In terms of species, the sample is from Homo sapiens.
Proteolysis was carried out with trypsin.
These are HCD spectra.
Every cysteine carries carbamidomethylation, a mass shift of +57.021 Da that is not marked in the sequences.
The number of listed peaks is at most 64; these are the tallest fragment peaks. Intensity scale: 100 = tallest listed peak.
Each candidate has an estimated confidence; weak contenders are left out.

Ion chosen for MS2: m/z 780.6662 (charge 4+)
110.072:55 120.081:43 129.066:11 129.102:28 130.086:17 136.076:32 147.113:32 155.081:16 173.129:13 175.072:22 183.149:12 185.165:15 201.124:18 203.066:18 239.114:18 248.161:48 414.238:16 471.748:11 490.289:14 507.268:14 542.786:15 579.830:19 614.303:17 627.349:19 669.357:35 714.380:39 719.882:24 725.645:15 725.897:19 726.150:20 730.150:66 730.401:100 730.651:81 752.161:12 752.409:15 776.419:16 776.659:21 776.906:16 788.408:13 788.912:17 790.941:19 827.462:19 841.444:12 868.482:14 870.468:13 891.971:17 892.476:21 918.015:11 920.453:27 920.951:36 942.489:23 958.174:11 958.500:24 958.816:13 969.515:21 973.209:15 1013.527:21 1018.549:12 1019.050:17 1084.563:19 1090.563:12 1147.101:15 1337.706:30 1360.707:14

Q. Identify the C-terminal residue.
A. K, that is, lysine.

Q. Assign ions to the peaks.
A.
147.113,y1
248.161,y2
490.289,y4
627.349,y5
714.380,y6
827.462,y7
414.238,y7(2+)
942.489,y8
471.748,y8(2+)
1013.527,y9
507.268,y9(2+)
1084.563,y10
542.786,y10(2+)
1337.706,y13
669.357,y13(2+)
719.882,y14(2+)
788.408,y15(2+)
973.209,y27(3+)
730.150,y27(4+)
203.066,b2
868.482,b8
1360.707,b12
841.444,b15(2+)
891.971,b16(2+)
1018.549,b19(2+)
1147.101,b22(2+)
958.174,b27(3+)
129.102,y1-H2O
130.086,y1-NH3
175.072,a2
155.081,int. PG
173.129,int. LS-CO
201.124,int. LS
239.114,int. HT
110.072,H immonium
136.076,Y immonium
730.401,y27(4+) 13C
730.651,y27(4+) 13C2
788.912,y15(2+) 13C
892.476,b16(2+) 13C
1019.050,b19(2+) 13C

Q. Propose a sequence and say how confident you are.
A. N(+0.98)SPLVSRLTLYDIAHTPGVAADLSHIETK [99%]